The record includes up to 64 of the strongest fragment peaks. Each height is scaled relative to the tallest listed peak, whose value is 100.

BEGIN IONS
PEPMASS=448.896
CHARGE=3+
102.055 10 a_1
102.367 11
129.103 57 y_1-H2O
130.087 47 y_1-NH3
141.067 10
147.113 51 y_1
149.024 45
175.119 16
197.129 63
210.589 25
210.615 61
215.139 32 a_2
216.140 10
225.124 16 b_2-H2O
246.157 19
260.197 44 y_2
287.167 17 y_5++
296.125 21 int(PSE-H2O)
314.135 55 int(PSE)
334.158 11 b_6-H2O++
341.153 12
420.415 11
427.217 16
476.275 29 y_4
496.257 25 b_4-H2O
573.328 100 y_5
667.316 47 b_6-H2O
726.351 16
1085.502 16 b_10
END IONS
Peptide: ELDRNGSPSEIK
Match confidence: highly likely
Elemental formula: C55H93N17O22
Intensity explained: 65%
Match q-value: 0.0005
Neutral mass: 1343.666 Da

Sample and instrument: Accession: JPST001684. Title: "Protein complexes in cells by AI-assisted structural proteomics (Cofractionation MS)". This one is from Bacillus subtilis subsp. subtilis str. 168. Digestion protease: trypsin. Run on Q Exactive.